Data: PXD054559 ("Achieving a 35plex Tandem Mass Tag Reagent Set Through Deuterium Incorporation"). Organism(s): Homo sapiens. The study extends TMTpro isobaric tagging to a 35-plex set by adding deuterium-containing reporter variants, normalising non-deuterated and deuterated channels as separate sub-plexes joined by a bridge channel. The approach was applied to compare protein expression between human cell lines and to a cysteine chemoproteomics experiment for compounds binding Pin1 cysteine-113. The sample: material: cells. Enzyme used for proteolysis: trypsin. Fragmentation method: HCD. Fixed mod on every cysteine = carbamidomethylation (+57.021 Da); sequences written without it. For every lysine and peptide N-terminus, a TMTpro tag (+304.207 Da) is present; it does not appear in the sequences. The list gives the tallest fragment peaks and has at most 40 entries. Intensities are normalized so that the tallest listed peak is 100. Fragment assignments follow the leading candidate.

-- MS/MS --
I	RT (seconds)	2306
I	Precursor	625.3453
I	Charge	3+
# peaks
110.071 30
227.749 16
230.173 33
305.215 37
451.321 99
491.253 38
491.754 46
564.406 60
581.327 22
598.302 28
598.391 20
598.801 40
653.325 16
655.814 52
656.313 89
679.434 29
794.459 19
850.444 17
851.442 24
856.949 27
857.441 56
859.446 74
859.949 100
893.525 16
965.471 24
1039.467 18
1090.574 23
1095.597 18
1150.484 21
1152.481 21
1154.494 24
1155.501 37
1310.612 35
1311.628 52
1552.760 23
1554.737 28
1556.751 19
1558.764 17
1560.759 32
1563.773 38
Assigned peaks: 305.215 (cleaved tag), 451.321 (y1), 491.253 (b5^2+), 491.754 (b5^2+ iso1), 564.406 (y2), 581.327 (b2), 598.302 (b7^2+), 598.801 (b7^2+ iso1), 655.814 (b8^2+), 679.434 (y3), 794.459 (y4), 893.525 (y5), 1310.612 (b8)
Ranked matches: {"FEREDVDDIK": 0.99}
Modifications: only the fixed ones; Elemental formula: C70[13C]14H134N16[15N]4O27; Precursor mass error: +3.3 ppm; Intensity explained: 37%; Backbone bonds with an ion: 6 of 9; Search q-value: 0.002; Source protein: Synaptosomal-associated protein 47 (SNAP47, Q5SQN1); Protein's organism: Homo sapiens; Stretches of unproven order: F1-E2, R3-D5